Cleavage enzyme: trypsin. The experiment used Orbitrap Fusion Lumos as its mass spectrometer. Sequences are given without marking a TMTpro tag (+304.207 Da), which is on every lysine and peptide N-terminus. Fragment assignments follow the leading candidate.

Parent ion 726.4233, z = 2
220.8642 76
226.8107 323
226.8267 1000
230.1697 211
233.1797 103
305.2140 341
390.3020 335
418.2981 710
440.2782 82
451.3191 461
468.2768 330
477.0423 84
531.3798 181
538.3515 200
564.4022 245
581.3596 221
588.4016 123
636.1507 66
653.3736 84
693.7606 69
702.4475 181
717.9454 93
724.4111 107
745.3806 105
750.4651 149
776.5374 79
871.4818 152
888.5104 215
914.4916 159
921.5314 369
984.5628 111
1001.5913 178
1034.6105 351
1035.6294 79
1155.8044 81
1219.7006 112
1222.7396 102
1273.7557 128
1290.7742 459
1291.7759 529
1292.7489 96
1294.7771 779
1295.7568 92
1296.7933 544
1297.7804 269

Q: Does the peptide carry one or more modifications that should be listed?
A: No, nothing to report.

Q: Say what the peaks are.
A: 451.3191 [y1+ +K] | 538.3515 [y2+ +S] | 653.3736 [y3+ +D] | 724.4111 [y4+ +A] | 871.4818 [y5+ +F] | 984.5628 [y6+ +I] | 468.2768 [b1+ +Y] | 581.3596 [b2+ +I] | 914.4916 [b5+ +FAD] | 440.2782 [a1+] | 305.2140 [cleaved tag]

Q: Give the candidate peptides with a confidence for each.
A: YIFADSK [99%]
Likely interfering peptide: ILGNGELK (2+, m/z 726.46): 531.3798 [b2+] | 564.4022 [y2+] | 588.4016 [b3+] | 702.4475 [b4+] | 750.4651 [y4+] | 888.5104 [b6+] | 921.5314 [y6+] | 1001.5913 [b7+] | 1034.6105 [y7+]